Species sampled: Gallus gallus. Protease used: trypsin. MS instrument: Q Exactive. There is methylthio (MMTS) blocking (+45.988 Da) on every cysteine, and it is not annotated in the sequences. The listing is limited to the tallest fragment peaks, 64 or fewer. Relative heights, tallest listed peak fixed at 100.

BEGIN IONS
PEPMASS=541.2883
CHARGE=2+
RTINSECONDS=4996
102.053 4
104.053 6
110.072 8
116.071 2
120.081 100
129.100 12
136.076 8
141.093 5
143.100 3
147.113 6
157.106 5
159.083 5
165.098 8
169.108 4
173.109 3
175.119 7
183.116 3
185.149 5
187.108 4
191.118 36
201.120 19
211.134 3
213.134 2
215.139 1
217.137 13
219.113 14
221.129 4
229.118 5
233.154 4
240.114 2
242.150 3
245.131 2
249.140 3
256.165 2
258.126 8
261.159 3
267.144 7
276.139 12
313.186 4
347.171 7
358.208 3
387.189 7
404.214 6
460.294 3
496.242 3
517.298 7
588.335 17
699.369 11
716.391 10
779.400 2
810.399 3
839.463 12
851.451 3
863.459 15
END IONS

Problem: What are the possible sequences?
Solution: AFFQALQEK
Certainty: firm

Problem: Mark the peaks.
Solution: imm. F at 120.08; y1 at 147.11; a2 at 191.12; b2 at 219.11; internal LQ at 242.15; internal QAL at 313.19; internal FQA at 347.17; y3-NH3 at 387.19; y3 at 404.21; y4 at 517.30; y5 at 588.34; y6-NH3 at 699.37; y6 at 716.39; y7 at 863.46